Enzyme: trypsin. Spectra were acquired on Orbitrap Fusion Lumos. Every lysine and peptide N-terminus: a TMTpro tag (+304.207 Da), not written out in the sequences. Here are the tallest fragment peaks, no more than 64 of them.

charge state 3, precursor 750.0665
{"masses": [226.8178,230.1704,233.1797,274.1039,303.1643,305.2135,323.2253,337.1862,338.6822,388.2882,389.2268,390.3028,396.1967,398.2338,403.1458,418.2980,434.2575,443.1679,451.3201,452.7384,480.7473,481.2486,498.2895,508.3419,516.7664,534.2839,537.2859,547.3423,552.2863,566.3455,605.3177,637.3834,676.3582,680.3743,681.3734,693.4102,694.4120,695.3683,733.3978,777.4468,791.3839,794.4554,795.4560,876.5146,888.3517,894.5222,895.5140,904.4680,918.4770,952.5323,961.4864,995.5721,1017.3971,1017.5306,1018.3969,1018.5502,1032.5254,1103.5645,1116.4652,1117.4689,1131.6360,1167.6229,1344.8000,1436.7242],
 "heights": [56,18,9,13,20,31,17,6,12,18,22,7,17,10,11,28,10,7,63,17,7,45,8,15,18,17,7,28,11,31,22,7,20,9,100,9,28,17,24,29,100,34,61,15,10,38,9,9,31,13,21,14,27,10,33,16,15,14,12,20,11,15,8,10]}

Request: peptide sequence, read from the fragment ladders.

The precursor is at m/z 750.0665, its charge is 3+, and its neutral mass is 2247.178 Da.

In the y series, reading runs from the C-terminus and begins at water plus a proton (19.018):
y1 451.3201: +432.3023 = K(+304.21)
y2 566.3455: +115.0254 = D
y3 681.3734: +115.0279 = D
y4 794.4554: +113.0820 = L/I
y5 895.5140: +101.0586 = T
y6 952.5323: +57.0183 = G
Mass difference, last y ion to MH+: 1295.65 = a gap of unknown composition

Take a proton (1.007) as the start and read the b series from the N-terminus:
b1 418.2980: +417.2907 = L/I with the terminal +304.21
b2 547.3423: +129.0443 = E
b3 694.4120: +147.0697 = F
b4 795.4560: +101.0440 = T
b5 894.5222: +99.0662 = V
b6 995.5721: +101.0499 = T
b8 1167.6229: +172.0508 = possibly D + G (order not shown)

b 1167.6229 plus y 952.5323 differs from the neutral mass plus two protons by 129.04 = E

The steps fix LEFTVT(172.0508 Da)EGTLDDK, where a mass stands for residues that they leave open. I and L are not distinguished.

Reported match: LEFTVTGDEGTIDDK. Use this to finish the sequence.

The gap of 172.0508 is GD, calculated 172.048.
Calculated mass 2247.177 Da; observed 2247.178 Da.

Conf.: confident
Fragment ions:
- 451.3201: y(1)
- 566.3455: y(2)
- 681.3734: y(3)
- 794.4554: y(4)
- 895.5140: y(5)
- 952.5323: y(6)
- 418.2980: b(1)
- 547.3423: b(2)
- 694.4120: b(3)
- 795.4560: b(4)
- 894.5222: b(5)
- 995.5721: b(6)
- 1167.6229: b(8)
- 777.4468: b(4)-H2O
- 876.5146: b(5)-H2O
- 1436.7242: b(11)-H2O
- 390.3028: a(1)
- 274.1039: internal TGD
- 403.1458: internal TGDE
- 305.2135: intact tag
Apparently also in the isolation window: NDAADLGAAGGM[Oxidation]GGMGGMGGMM (3+), giving b(2) 534.2839, b(3) 605.3177, b(4) 676.3582, b(5) 791.3839, b(6) 904.4680, b(7) 961.4864, b(8) 1032.5254, b(9) 1103.5645